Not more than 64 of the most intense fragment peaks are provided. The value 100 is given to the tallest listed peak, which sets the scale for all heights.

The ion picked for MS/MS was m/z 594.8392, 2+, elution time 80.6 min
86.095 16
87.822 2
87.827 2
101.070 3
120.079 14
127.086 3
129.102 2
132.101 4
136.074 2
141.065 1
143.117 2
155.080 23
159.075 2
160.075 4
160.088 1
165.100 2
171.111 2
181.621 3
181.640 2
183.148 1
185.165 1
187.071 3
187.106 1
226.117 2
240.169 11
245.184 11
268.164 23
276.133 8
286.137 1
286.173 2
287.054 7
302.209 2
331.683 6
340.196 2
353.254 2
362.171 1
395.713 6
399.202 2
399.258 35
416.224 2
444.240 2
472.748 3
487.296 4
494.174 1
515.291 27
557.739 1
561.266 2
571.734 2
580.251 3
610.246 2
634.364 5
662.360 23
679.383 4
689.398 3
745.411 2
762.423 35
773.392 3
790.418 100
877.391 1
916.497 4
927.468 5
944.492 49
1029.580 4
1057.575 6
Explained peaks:
- y1, 132.101
- y2, 245.184
- y3, 302.209
- y4, 399.258
- b4, 416.224
- b5, 515.291
- b6, 662.360
- b6²⁺, 331.683
- b7, 790.418
- b7²⁺, 395.713
- b8²⁺, 444.240
- b9, 944.492
- b9²⁺, 472.748
- b10, 1057.575
- b7-NH3, 773.392
- b9-NH3, 927.468
- a5, 487.296
- a6, 634.364
- a7, 762.423
- a9, 916.497
- a10, 1029.580
- int(PG-CO), 127.086
- int(GT-H2O), 141.065
- int(GL-CO), 143.117
- int(PG), 155.080
- int(GT), 159.075
- int(GL), 171.111
- int(QP), 226.117
- int(PGL), 268.164
- int(FQ), 276.133
- imm. L/I, 86.095
- imm. Q, 101.070
- imm. F, 120.079
Putative peptide: RGTTVFQPGLL
Chance of being right: 0.99
Calculated monoisotopic mass: 1187.6663 Da
Precursor mass error: -2.0 ppm
Bond coverage: 7 of 10
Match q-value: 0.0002
Neutral mass: 1187.664 Da

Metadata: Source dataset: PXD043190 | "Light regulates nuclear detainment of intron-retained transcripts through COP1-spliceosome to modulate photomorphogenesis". Biological source: Arabidopsis thaliana. Recorded for this sample: genotype: DCS2 overexpression (YFP tag); treatment: immunoprecipitation bait DCS2 (YFP tag). The digest was prepared with trypsin. Spectra from Orbitrap Fusion, fragmentation method HCD.